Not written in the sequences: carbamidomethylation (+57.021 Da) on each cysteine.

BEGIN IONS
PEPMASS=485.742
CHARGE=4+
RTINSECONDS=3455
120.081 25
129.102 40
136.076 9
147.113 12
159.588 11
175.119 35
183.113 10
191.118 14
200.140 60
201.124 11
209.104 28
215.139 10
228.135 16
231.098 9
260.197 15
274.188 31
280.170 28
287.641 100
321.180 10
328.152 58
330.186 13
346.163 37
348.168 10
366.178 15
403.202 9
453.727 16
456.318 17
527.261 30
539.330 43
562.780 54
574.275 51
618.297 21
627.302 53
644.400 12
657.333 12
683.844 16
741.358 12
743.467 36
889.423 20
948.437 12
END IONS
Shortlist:
- HAHLDIEAFTMDREVR | almost certain
Elemental formula: C83H130N26O26S
Calculated mass: 1938.9370 Da
Explained intensity: 64%
Bonds covered: 12 of 15
Fragment ions:
175.12: y1
274.19: y2
280.17: y4++
403.20: y6++
453.73: y7++
527.26: y8++
562.78: y9++
627.30: y10++
683.84: y11++
741.36: y12++
209.10: b2
346.16: b3
574.28: b5
287.64: b5++
657.33: y5-NH3
889.42: y7-NH3
618.30: y10-H2O++
328.15: b3-H2O
366.18: internal HLD
120.08: imm. F

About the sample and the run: The sample is from Homo sapiens. The sample: clinical group: histologically normal; time: fetal; material: liver; extract: basic reversed-phase peptide fractionation; method: basic reversed-phase fractionation, LTQ Orbitrap Elite; fraction: 09. Fragmented using HCD.